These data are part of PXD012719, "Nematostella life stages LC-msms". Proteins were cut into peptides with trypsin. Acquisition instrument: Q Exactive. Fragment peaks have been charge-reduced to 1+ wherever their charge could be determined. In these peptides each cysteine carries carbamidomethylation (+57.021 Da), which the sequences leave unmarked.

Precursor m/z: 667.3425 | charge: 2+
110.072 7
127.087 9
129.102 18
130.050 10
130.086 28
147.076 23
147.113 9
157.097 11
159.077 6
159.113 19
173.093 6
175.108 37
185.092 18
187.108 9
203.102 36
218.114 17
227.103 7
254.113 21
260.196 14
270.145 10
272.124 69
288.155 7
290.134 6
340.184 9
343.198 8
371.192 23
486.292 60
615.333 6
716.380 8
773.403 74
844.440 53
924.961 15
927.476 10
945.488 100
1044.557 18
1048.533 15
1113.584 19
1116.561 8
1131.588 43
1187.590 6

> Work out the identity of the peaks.
- 945.488: y9+
- 773.403: y7+
- 272.124: b3-H2O+
- 486.292: y4+
- 844.440: y8+
- 1131.588: y11+
- 175.108: a2+
- 203.102: b2+
- 130.086: y1-NH3+
- 371.192: b4-H2O+
- 1113.584: y11-H2O+
- 159.113: internal SV-CO
- 1044.557: y10+
- 185.092: b2-H2O+
- 129.102: y1-H2O+
- 260.196: y2+
- 270.145: internal TSV-H2O
- 927.476: y9-H2O+
- 187.108: internal SV
- 147.113: y1+
- 340.184: internal PEL
- 716.380: y6+
- 227.103: internal EP
- 288.155: internal TSV
- 290.134: b3+
- 615.333: y5+
- 173.093: internal TA
- 159.077: internal GT

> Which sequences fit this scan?
TTSVTAGTEPELK, probable

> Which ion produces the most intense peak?
What appears at m/z 945.488 is y9+, namely the last 9 residues (TAGTEPELK), charge 1+.

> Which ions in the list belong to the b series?
b2 and b3.

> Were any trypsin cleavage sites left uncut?
Zero missed sites.

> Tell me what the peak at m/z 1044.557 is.
The ion y10+ gives the peak at m/z 1044.557; it corresponds to the last 10 residues (VTAGTEPELK), charge 1+.